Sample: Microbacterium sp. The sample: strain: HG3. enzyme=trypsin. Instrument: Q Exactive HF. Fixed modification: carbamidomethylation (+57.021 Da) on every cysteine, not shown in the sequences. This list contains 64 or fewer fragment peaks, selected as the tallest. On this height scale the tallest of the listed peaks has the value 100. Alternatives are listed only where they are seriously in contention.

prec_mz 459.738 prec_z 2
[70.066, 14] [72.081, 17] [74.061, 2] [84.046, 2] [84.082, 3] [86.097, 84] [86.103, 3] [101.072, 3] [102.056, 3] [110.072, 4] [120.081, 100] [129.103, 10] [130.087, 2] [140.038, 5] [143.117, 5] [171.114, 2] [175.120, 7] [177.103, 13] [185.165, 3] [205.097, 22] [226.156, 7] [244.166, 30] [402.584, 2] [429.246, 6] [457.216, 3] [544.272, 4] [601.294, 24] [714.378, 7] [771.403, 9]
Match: FGLGDGQPK [0.99]
Mods: none
Formula: C41H63N11O13
Calculated monoisotopic mass: 917.4607 Da
Bonds covered: 6 of 8
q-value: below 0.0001
Order not shown by the fragments: G6-Q7, P8-K9
Annotated peaks: imm. P at 70.066, imm. Q-NH3 at 84.046, imm. K-NH3 at 84.082, imm. L/I at 86.097, imm. Q at 101.072, imm. F at 120.081, y_1-H2O at 129.103, y_1-NH3 at 130.087, int. GL-CO at 143.117, int. GL at 171.114, a_2 at 177.103, b_2 at 205.097, y_2-H2O at 226.156, y_2 at 244.166, y_4 at 429.246, y_5 at 544.272, y_6 at 601.294, y_7 at 714.378, y_8 at 771.403